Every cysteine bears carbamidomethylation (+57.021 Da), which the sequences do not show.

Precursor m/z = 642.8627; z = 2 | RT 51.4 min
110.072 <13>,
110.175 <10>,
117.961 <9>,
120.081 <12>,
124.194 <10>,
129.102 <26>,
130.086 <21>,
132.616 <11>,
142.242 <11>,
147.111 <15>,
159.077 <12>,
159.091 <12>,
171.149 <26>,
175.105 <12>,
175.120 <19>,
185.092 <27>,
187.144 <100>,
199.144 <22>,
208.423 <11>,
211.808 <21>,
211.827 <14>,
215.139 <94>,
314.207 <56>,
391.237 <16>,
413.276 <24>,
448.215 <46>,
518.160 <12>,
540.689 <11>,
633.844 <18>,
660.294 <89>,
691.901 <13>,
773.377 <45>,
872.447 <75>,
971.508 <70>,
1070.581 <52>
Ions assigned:
175.120	y1 +R
448.215	y4 +SGE
660.294	y6 +PD
773.377	y7 +L
872.447	y8 +V
971.508	y9 +V
1070.581	y10 +V
215.139	b2 +TI
314.207	b3 +V
413.276	b4 +V
187.144	a2
171.149	int VV-28
199.144	int VV
Top candidate: TIVVVLPDSGER [99%]
Molecular formula: C56H97N15O19; Theoretical neutral mass: 1283.7085 Da; Intensity explained: 69%; Backbone bonds with an ion: 7 of 11; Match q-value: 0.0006; Precursor neutral mass: 1283.711 Da

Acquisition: Cleaved with trypsin.